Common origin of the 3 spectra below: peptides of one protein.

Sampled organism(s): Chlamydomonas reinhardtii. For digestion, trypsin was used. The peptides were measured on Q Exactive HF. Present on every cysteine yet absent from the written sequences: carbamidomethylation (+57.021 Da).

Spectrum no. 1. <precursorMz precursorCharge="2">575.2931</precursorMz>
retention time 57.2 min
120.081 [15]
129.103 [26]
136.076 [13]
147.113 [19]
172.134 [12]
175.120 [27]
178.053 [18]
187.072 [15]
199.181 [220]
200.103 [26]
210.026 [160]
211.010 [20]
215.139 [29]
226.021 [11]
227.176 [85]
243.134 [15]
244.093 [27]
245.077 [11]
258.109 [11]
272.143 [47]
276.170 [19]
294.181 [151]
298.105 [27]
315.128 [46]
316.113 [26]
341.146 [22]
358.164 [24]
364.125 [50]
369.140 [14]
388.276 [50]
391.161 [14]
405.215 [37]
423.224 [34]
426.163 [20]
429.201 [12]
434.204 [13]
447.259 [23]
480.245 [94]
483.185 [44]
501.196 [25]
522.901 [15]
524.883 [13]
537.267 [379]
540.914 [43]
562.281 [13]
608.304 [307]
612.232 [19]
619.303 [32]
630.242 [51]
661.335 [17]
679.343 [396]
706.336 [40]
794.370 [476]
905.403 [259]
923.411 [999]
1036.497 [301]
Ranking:
1. LLEDAAGGEFK - 99%
Peak assignments:
y1	147.11
y2	294.18
y3	423.22
y4	480.25
y5	537.27
y6	608.30
y7	679.34
y8	794.37
y9	923.41
y10	1036.50
b2	227.18
y1-H2O	129.10
y2-H2O	276.17
y3-H2O	405.22
y7-H2O	661.34
y9-H2O	905.40
a2	199.18
internal-DA	187.07
internal-AAG	200.10
internal-LE-CO	215.14
internal-LE	243.13
internal-GGE	244.09
internal-ED	245.08
internal-DAA	258.11
internal-EDA-H2O	298.11
internal-DAAG	315.13
internal-EDA	316.11
internal-LED	358.16
internal-GGEF	391.16
internal-LEDA	429.20
imm F	120.08

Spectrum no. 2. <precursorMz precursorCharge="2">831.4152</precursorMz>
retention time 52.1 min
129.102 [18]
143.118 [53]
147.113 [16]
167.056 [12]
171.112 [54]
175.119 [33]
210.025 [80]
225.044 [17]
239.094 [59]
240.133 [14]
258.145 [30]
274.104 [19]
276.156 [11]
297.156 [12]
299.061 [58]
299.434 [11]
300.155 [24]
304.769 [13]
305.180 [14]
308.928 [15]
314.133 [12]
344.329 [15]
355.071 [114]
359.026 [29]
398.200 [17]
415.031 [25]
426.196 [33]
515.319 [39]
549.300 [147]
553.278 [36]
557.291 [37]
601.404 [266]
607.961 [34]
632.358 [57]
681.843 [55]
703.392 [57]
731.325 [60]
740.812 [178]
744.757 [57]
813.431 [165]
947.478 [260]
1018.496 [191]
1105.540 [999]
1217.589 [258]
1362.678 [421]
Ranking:
1. GLEGSLSADEAKEVEK - 99%
Peak assignments:
y1	147.11
y2	276.16
y5	632.36
y6	703.39
y8	947.48
y9	1018.50
y10	1105.54
y10++	553.28
y13	1362.68
y13++	681.84
b2	171.11
b3	300.16
b6	557.29
y1-H2O	129.10
y2-H2O	258.15
b5-H2O	426.20
a2	143.12
internal-EGS	274.10

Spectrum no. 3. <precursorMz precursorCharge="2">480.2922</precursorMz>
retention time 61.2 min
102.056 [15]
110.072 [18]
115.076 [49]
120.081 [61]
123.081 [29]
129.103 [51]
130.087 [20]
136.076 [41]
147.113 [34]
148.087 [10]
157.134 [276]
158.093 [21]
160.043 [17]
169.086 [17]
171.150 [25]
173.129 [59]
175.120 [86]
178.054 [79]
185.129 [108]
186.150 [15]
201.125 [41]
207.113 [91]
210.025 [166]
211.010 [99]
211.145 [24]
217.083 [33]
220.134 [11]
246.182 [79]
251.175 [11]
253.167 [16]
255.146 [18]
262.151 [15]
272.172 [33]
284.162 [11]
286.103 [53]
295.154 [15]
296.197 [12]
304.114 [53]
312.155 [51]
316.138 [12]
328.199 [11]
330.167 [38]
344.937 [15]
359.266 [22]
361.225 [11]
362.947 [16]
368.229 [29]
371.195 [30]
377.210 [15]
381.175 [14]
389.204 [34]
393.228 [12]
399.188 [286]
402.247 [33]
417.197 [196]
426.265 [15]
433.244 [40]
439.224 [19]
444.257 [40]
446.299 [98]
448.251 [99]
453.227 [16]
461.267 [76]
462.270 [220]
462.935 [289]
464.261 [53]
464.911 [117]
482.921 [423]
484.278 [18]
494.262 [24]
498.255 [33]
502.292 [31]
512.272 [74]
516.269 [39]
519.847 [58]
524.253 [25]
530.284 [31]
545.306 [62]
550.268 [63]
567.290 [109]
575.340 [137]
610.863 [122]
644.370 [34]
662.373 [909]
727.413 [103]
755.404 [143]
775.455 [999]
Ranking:
1. AIISESIVK - 99%
Peak assignments:
y1	147.11
y2	246.18
y3	359.27
y4	446.30
y5	575.34
y6	662.37
y7	775.46
b2	185.13
y1-H2O	129.10
y1-NH3	130.09
a2	157.13
internal-SES-H2O	286.10
internal-SES	304.11
internal-ISE-H2O	312.16
internal-ISE	330.17
internal-ISES	417.20
imm E	102.06

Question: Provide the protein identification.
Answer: Uncharacterized protein (CHLRE_07g338050v5, A8JCE9).

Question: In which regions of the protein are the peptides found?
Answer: AIISESIVK (92-100), GLEGSLSADEAKEVEK (290-305), LLEDAAGGEFK (309-319).

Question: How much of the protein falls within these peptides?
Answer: Of the 366 residues in the protein, the peptides cover 36, or 10%.